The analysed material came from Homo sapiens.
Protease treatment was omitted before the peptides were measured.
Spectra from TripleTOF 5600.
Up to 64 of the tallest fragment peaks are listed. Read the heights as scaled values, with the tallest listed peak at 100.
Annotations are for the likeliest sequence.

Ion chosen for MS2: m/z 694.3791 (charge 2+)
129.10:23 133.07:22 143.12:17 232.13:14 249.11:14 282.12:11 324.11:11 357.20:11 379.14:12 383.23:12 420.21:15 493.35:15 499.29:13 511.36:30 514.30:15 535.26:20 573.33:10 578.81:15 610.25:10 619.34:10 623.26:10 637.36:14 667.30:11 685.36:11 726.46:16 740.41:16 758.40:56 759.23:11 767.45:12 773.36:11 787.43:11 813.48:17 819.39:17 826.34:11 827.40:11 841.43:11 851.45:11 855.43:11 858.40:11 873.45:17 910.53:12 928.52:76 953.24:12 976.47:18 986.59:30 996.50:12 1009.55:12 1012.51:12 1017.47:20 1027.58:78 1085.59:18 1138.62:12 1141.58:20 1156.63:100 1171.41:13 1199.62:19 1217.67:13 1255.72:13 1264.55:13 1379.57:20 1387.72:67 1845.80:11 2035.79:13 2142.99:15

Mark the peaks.
133.07 -> y1+ +N | 232.13 -> y2+ +V | 976.47 -> y10+ | 1217.67 -> y12+ +LK | 511.36 -> b5+ | 726.46 -> b8+ +GGT | 813.48 -> b9+ +S | 928.52 -> b10+ +D | 1027.58 -> b11+ +V | 514.30 -> b11++ | 1156.63 -> b12+ +E | 578.81 -> b12++ | 1255.72 -> b13+ +V | 1199.62 -> y12-H2O+ | 493.35 -> b5-H2O+ | 910.53 -> b10-H2O+ | 1009.55 -> b11-H2O+ | 1138.62 -> b12-H2O+ | 619.34 -> b13-H2O++ | 143.12 -> a2+ | 685.36 -> prec-H2O++

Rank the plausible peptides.
1. AVLKVGGTSDVEVN | almost certain

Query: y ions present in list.
y1, y2, y10 and y12.